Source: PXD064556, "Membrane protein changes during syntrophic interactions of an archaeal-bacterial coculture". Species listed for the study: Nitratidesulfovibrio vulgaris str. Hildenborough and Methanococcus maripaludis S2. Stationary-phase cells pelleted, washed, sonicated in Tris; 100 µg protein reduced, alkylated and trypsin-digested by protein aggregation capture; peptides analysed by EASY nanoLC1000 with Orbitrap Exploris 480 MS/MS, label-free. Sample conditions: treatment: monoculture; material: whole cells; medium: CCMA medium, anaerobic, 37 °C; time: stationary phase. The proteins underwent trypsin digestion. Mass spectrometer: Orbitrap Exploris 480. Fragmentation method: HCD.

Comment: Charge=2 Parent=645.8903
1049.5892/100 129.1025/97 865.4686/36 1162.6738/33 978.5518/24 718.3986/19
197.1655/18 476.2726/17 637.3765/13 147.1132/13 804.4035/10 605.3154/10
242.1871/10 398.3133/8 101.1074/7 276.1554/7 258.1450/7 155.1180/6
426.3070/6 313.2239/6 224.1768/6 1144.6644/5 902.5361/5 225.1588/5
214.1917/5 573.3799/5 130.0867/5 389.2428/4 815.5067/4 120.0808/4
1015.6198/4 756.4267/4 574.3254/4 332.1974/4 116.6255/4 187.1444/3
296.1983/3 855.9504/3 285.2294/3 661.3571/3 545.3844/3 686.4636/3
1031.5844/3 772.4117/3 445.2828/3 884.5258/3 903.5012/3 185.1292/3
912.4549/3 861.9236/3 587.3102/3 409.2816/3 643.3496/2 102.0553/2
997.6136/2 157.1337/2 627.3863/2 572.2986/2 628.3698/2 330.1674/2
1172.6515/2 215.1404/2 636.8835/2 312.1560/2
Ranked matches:
#1 KIALFLESLEK (99%)
PTMs: none
Elemental formula: C61H103N13O17
Mass error: +5.1 ppm
Matched intensity: 86%
Bonds covered: 10 of 10
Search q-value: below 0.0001
Protein match: Conserved hypothetical archaeal protein (MMP0312, Q6M0F9)
Position in protein: 136-146
Observed mass: 1289.766 Da
Stretches of unproven order: none
Ions assigned:
101.1074  a1
102.0553  immonium E
120.0808  immonium F
129.1025  y1-H2O
130.0867  y1-NH3
147.1132  y1
157.1337  internal IA-CO
185.1292  internal IA
214.1917  a2
224.1768  b2-H2O
225.1588  b2-NH3
242.1871  b2
258.1450  y2-H2O
276.1554  y2
285.2294  a3
296.1983  b3-NH3
312.1560  internal LES-H2O
313.2239  b3
330.1674  internal LES
332.1974  internal ALF
389.2428  y3
398.3133  a4
409.2816  b4-NH3
426.3070  b4
445.2828  internal IALF
476.2726  y4
545.3844  a5
573.3799  b5
587.3102  y5-H2O
605.3154  y5
636.8835  precursor-H2O++
637.3765  precursor-NH3++
686.4636  b6
718.3986  y6
815.5067  b7
865.4686  y7
884.5258  b8-H2O
902.5361  b8
978.5518  y8
997.6136  b9-H2O
1015.6198  b9
1031.5844  y9-H2O
1049.5892  y9
1144.6644  b10
1162.6738  y10